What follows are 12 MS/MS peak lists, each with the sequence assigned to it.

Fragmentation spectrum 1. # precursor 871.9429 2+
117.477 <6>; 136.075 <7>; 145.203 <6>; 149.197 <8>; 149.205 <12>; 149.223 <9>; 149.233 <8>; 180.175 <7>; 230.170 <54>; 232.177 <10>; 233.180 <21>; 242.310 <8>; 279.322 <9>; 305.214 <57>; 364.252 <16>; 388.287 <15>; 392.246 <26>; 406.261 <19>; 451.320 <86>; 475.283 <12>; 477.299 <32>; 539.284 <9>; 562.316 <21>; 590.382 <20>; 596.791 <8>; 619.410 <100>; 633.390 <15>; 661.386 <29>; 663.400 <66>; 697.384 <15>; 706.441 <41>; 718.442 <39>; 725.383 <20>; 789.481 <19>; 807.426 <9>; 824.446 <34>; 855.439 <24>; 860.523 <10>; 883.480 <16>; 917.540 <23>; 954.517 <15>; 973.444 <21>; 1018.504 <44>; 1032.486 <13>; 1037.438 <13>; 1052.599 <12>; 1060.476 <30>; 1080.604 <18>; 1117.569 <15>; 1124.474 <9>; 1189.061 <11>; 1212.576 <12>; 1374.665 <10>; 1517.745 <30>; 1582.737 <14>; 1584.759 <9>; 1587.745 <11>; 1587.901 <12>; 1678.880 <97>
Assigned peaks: y1 at 451.320, y3 at 619.410, y4 at 706.441, y5 at 855.439, y6 at 1018.504, y7 at 1117.569, b1 at 392.246, b2 at 539.284, b4 at 725.383, b6 at 1037.438, b7 at 1124.474, b2-CH4SO at 475.283, b3-CH4SO at 562.316, b4-CH4SO at 661.386, b5-CH4SO at 824.446, b6-CH4SO at 973.444, b7-CH4SO at 1060.476, a1 at 364.252, a4 at 697.384, Imm-Y at 136.075, whole tag at 305.214
Top hit: [+304.2071]-SM[+15.9949]SVYC[+45.9877]SPAK[+304.2071]
Confidence: very likely, 90%

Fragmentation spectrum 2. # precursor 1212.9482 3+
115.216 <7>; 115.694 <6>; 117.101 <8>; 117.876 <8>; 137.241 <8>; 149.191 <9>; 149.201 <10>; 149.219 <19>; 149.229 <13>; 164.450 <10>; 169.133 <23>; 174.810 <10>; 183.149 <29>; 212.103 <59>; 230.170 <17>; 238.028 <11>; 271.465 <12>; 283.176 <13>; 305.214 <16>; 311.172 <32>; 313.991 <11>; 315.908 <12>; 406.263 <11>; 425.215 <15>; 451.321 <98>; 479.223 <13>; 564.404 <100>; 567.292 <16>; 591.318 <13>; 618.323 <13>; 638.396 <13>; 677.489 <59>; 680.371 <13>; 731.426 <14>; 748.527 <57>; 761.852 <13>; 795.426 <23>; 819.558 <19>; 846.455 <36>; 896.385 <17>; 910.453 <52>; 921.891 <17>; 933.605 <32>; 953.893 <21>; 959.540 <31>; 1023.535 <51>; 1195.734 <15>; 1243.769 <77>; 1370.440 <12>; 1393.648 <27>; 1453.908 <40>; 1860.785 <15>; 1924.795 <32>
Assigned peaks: y1 at 451.321, y2 at 564.404, y3 at 677.489, y4 at 748.527, y5 at 819.558, y6 at 933.605, y9 at 1243.769, y11 at 1453.908, b1 at 406.263, b4 at 795.426, b5 at 910.453, b6 at 1023.535, b4-CH4SO at 731.426, b5-CH4SO at 846.455, b6-CH4SO at 959.540, internal-PN at 212.103, internal-PNV at 311.172, internal-PNVN at 425.215, internal-PNVNAA at 567.292, whole tag at 305.214
Top hit: (tmtpro)-TM(ox)LEDLGM(ox)DNEGDDDPVPLPNVNAAILK(tmtpro)
Confidence: very likely, 90%
Bonds covered: 12 of 27

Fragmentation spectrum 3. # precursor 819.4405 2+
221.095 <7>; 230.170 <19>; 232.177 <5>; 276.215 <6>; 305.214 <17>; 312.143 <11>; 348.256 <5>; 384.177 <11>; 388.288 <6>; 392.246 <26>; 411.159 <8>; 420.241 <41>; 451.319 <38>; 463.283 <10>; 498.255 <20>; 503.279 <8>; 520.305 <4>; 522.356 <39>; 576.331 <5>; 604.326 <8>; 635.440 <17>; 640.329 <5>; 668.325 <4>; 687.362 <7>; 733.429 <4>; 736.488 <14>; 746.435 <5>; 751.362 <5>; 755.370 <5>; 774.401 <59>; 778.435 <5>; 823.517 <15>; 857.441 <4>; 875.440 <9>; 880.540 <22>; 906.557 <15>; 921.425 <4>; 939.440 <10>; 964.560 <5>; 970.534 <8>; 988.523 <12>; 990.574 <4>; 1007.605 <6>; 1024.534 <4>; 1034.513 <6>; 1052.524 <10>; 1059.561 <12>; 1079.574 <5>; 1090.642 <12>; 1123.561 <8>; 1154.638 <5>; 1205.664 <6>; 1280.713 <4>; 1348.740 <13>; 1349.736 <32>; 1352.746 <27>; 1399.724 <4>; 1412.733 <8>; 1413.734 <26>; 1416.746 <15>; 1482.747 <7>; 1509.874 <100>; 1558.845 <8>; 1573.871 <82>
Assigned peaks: y1 at 451.319, y2 at 522.356, y3 at 635.440, y4 at 736.488, y5 at 823.517, b1 at 420.241, b3 at 668.325, y6-CH4SO at 906.557, y7-CH4SO at 1007.605, y8-CH4SO at 1154.638, b2-CH4SO at 503.279, b3-CH4SO at 604.326, b4-CH4SO at 751.362, b6-CH4SO at 939.440, b7-CH4SO at 1052.524, b8-CH4SO at 1123.561, a1 at 392.246, a3 at 640.329, whole tag at 305.214
Top hit: (tmtpro)-DM(ox)TM(ox)STIAK(tmtpro)
Confidence: near certain, 99%
Bonds covered: 7 of 8

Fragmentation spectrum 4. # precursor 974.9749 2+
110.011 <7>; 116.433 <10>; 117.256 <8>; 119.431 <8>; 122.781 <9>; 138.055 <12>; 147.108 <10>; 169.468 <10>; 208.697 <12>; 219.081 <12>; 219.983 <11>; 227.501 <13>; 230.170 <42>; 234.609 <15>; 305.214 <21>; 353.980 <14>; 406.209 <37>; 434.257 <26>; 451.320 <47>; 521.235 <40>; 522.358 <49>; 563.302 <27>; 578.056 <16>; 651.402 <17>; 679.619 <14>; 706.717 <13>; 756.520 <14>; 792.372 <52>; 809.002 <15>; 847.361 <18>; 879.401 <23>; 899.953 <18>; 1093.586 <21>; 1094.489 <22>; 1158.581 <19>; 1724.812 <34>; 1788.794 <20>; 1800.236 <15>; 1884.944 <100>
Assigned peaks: y1 at 451.320, y2 at 522.358, y3 at 651.402, b1 at 434.257, b2 at 563.302, b4 at 792.372, b5 at 879.401, b8 at 1094.489, y9-CH4SO at 1093.586, whole tag at 305.214
Top hit: (tmtpro)-EENDSGTGGM(ox)EAK(tmtpro)
Confidence: near certain, 99%
Bonds covered: 8 of 12

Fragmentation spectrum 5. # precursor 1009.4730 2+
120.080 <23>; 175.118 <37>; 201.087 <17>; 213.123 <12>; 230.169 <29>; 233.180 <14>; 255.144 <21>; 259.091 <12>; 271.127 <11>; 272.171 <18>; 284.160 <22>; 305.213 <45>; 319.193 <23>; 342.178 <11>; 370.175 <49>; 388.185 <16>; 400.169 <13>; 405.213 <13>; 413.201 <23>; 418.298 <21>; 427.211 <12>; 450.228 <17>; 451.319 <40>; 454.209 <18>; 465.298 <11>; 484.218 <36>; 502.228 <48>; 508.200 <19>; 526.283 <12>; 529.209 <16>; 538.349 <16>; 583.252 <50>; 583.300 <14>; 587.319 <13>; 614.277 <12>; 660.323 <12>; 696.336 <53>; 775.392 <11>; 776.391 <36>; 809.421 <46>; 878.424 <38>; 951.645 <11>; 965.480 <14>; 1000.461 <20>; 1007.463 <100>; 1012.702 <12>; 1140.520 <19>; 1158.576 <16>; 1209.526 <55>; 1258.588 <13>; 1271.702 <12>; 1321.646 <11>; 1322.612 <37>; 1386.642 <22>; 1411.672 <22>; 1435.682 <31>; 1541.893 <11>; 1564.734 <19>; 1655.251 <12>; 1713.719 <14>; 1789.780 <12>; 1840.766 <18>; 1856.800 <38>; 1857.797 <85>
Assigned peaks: y1 at 175.118, y2 at 272.171, y4 at 508.200, y8 at 878.424, y9 at 1007.463, y11 at 1209.526, y12 at 1322.612, y13 at 1435.682, y14 at 1564.734, b1 at 454.209, b2 at 583.252, b3 at 696.336, b4 at 809.421, b7 at 1140.520, b10 at 1411.672, y2-NH3 at 255.144, y3-NH3 at 342.178, prec-H2O^2 at 1000.461, whole tag at 305.213
Top hit: [+304.2071]-C[+45.9877]ELLSDESLAVC[+45.9877]SPR
Confidence: very likely, 90%

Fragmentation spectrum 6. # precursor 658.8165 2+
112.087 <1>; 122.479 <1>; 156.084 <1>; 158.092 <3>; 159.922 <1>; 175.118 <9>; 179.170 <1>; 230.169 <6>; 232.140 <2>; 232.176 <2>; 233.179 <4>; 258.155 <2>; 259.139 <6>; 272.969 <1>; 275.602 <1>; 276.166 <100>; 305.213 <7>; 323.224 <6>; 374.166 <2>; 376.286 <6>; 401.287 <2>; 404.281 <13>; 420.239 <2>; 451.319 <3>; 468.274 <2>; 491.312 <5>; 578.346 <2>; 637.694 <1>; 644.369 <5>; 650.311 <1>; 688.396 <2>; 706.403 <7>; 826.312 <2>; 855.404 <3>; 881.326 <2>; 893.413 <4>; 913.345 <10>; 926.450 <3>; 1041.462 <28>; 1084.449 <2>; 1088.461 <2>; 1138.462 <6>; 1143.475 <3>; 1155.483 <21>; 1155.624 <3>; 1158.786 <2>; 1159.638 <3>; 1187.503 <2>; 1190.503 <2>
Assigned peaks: y1 at 175.118, y2 at 276.166, y7 at 826.312, y8 at 913.345, b1 at 404.281, b2 at 491.312, b3 at 578.346, b4 at 706.403, b5 at 855.404, b7 at 1041.462, y1-NH3 at 158.092, y2-H2O at 258.155, y2-NH3 at 259.139, y3-NH3 at 374.166, b4-H2O at 688.396, a1 at 376.286, Imm-R-NH3 at 112.087, whole tag at 305.213
Top hit: [+304.2071]-VSSQC[+45.9877]ADTR
Confidence: very likely, 90%

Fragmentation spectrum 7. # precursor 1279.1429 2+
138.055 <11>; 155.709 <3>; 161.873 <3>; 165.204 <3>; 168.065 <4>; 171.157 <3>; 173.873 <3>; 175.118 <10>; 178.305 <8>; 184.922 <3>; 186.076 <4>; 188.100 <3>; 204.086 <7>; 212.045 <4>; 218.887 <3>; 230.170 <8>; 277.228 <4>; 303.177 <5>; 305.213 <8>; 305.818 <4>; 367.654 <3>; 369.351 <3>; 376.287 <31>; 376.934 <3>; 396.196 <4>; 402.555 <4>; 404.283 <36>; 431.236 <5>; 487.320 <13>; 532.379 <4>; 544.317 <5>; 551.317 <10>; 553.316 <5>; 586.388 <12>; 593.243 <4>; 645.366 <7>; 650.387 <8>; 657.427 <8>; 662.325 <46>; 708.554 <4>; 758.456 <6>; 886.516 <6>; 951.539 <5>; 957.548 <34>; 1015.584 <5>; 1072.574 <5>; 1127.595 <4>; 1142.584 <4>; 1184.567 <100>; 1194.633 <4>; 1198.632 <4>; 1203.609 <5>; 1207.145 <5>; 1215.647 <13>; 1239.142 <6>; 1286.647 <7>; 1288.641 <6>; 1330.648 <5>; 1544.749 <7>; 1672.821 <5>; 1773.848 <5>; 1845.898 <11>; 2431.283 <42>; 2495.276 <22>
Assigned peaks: y1 at 175.118, y2 at 303.177, y3 at 431.236, y4 at 544.317, y5 at 645.366, y6 at 758.456, y7 at 886.516, y8 at 957.548, y9 at 1072.574, y10 at 1203.609, b1 at 404.283, b2 at 551.317, b3 at 650.387, y11-CH4SO at 1286.647, b2-CH4SO at 487.320, b3-CH4SO at 586.388, b4-CH4SO at 657.427, a1 at 376.287, whole tag at 305.213
Top hit: (tmtpro)-VM(ox)VATQQEM(ox)MDAQLTLQQR
Confidence: very likely, 95%
Bonds covered: 13 of 18

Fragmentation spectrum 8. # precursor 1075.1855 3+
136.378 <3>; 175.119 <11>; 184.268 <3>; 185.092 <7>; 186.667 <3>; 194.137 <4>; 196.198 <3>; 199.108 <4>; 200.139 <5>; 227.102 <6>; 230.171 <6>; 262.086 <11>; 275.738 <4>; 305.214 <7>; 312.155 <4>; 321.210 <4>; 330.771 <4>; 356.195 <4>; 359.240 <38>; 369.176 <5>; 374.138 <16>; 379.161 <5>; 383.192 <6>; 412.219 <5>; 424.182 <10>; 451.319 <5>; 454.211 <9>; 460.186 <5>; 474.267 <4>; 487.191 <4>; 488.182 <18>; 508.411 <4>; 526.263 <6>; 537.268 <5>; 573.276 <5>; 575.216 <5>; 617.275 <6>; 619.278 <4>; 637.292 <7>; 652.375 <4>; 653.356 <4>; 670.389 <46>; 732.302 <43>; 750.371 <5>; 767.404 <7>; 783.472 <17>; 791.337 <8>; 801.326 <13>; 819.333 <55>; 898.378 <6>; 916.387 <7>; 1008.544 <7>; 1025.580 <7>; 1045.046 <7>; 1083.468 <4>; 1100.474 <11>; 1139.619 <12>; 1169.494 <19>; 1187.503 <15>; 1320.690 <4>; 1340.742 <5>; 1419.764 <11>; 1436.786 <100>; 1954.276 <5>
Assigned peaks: y1 at 175.119, y3 at 359.240, y4 at 474.267, y6 at 670.389, y7 at 783.472, y9 at 1025.580, y10 at 1139.619, y13 at 1436.786, b1 at 454.211, b2 at 617.275, b3 at 732.302, b4 at 819.333, b5 at 916.387, b7 at 1100.474, b8 at 1187.503, y6-H2O at 652.375, y6-NH3 at 653.356, y9-NH3 at 1008.544, y13-NH3 at 1419.764, b4-H2O at 801.326, b5-H2O at 898.378, b8-H2O at 1169.494, a4 at 791.337, internal-SP at 185.092, internal-PE-CO at 199.108, internal-PE at 227.102, internal-M[+15.9949]N at 262.086, internal-PVD at 312.155, internal-NQL at 356.195, internal-SPPS at 369.176, internal-PEM[+15.9949] at 374.138, internal-PVDA at 383.192, internal-NIPS at 412.219, internal-PEM[+15.9949]N at 488.182, internal-PSLNN at 526.263, whole tag at 305.214
Top hit: [+304.2071]-C[+45.9877]YDSPPSSPEM[+15.9949]NIPSLNNQLPVDAIR
Confidence: very likely, 90%

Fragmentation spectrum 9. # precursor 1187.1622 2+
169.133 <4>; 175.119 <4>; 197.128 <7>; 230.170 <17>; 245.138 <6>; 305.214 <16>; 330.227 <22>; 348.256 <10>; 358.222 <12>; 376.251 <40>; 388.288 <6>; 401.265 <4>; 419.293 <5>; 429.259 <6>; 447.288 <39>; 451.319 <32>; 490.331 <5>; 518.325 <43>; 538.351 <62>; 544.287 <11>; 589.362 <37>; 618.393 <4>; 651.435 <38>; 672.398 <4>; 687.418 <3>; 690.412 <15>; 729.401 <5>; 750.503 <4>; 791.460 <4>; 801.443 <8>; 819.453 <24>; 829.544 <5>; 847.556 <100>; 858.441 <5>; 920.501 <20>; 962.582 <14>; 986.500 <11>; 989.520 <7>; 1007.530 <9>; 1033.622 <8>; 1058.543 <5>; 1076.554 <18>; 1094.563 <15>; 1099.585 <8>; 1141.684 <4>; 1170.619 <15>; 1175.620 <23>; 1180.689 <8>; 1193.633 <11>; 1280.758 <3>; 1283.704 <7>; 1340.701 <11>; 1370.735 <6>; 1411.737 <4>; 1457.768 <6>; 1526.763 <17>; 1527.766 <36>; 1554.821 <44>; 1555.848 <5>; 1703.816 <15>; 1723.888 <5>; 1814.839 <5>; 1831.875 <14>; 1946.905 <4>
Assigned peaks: y1 at 451.319, y2 at 538.351, y3 at 651.435, y4 at 750.503, y5 at 847.556, y6 at 962.582, y7 at 1033.622, y8 at 1180.689, b1 at 376.251, b2 at 447.288, b3 at 518.325, b4 at 589.362, b5 at 690.412, b6 at 819.453, b7 at 920.501, b8 at 1007.530, b9 at 1094.563, b10 at 1193.633, b11 at 1340.701, b12 at 1411.737, b13 at 1526.763, y5-H2O at 829.544, b5-H2O at 672.398, b6-H2O at 801.443, b8-H2O at 989.520, b9-H2O at 1076.554, b10-H2O at 1175.620, a1 at 348.256, a2 at 419.293, a3 at 490.331, a6 at 791.460, internal-PV-CO at 169.133, internal-PV at 197.128, whole tag at 305.214
Top hit: (tmtpro)-AAAATETSSVFADPVISK(tmtpro)
Confidence: near certain, 99%
Bonds covered: 17 of 17

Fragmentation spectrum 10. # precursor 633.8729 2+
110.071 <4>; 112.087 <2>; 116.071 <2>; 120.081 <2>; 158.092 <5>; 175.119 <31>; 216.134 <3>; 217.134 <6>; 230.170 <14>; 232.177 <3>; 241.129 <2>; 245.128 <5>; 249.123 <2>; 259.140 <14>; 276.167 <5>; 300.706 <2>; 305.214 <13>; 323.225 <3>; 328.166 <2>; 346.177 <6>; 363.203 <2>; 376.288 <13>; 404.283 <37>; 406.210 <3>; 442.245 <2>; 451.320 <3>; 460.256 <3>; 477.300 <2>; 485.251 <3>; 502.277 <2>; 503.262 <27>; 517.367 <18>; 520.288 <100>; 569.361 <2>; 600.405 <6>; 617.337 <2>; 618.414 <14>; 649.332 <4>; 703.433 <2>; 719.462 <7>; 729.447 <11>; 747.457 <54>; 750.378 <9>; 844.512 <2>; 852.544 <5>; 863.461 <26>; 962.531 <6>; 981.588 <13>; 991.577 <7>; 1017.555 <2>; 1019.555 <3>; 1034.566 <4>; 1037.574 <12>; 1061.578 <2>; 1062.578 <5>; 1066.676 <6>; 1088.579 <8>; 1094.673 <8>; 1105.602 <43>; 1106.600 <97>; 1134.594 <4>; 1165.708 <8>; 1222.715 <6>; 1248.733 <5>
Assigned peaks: y1 at 175.119, y2 at 276.167, y4 at 520.288, y5 at 649.332, y6 at 750.378, y7 at 863.461, b1 at 404.283, b2 at 517.367, b3 at 618.414, b4 at 747.457, b5 at 844.512, b6 at 991.577, y1-NH3 at 158.092, y2-NH3 at 259.140, y3-NH3 at 406.210, y4-H2O at 502.277, y4-NH3 at 503.262, b3-H2O at 600.405, b4-H2O at 729.447, a1 at 376.288, a4 at 719.462, internal-PF-CO at 217.134, internal-PF at 245.128, internal-FT at 249.123, internal-PFT-H2O at 328.166, internal-PFT at 346.177, Imm-R-NH3 at 112.087, Imm-F at 120.081, whole tag at 305.214
Top hit: (tmtpro)-VITEPFTR
Confidence: near certain, 99%
Bonds covered: 7 of 7

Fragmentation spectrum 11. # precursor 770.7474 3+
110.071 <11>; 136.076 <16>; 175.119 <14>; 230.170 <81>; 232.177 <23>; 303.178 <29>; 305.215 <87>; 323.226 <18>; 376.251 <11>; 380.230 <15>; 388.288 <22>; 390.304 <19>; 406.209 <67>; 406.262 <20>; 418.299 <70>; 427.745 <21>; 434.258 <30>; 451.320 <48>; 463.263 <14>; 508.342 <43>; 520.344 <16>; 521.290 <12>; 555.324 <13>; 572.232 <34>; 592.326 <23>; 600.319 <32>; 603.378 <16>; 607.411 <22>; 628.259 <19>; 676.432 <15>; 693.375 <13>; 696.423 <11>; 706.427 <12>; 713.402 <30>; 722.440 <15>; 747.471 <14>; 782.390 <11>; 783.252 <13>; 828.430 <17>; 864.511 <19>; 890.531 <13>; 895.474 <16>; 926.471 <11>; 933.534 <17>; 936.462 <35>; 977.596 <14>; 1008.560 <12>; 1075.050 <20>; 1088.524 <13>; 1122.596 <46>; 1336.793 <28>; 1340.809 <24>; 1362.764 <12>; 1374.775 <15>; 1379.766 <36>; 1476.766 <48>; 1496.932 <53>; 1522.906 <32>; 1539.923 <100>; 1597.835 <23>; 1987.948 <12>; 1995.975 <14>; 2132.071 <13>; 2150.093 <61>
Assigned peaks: y1 at 451.320, y2 at 600.319, y3 at 713.402, y4 at 828.430, y6 at 1374.775, y10^2 at 895.474, b1 at 434.258, b2 at 521.290, b3 at 592.326, b4 at 693.375, b6 at 936.462, b9 at 1597.835, y4-NH3^2 at 406.209, a1 at 406.262, whole tag at 305.215
Top hit: [+304.2071]-ESATQDNK[+304.2071]DIC[+45.9877]K[+304.2071]
Confidence: very likely, 90%

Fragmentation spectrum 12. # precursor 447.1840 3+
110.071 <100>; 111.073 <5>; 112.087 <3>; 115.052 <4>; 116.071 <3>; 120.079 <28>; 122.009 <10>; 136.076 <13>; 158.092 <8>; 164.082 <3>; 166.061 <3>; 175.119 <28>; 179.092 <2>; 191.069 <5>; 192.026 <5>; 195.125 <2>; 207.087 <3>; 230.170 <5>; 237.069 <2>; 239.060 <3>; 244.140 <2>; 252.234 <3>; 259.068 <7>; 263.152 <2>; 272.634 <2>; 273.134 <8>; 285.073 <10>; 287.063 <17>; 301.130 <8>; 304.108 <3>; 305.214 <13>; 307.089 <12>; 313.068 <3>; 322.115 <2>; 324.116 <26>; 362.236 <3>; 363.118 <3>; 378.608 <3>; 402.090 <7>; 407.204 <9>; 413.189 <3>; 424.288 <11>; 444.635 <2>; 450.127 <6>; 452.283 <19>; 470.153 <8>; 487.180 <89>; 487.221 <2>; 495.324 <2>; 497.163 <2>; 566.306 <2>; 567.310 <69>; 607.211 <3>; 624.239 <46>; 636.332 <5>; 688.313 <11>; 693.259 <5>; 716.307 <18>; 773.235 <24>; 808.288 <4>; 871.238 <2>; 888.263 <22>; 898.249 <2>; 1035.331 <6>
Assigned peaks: y1 at 175.119, y2 at 324.116, y3 at 487.180, y4 at 624.239, y5 at 773.235, y6 at 888.263, y6^2 at 444.635, b1 at 452.283, b2 at 567.310, b3 at 716.307, y1-NH3 at 158.092, y2-NH3 at 307.089, y3-NH3 at 470.153, y4-NH3 at 607.211, y4-NH3^2 at 304.108, y5-NH3^2 at 378.608, y6-NH3 at 871.238, a1 at 424.288, a3 at 688.313, internal-C[+45.9877]H-CO at 259.068, internal-HY-CO at 273.134, internal-YC[+45.9877]-CO at 285.073, internal-C[+45.9877]H at 287.063, internal-HY at 301.130, internal-YC[+45.9877] at 313.068, internal-DC[+45.9877]H at 402.090, internal-C[+45.9877]HY at 450.127, Imm-H at 110.071, Imm-R-NH3 at 112.087, Imm-F at 120.079, Imm-Y at 136.076, whole tag at 305.214, Imm-H M+1 at 111.073
Top hit: [+304.2071]-FDC[+45.9877]HYC[+45.9877]R
Confidence: very likely, 90%

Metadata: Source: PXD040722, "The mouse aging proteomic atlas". Organism of origin: Mus musculus. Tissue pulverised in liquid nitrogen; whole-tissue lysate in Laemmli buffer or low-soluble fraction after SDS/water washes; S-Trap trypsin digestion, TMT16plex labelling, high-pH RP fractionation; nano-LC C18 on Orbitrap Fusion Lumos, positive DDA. The proteins underwent trypsin digestion. MS instrument: Orbitrap Fusion Lumos.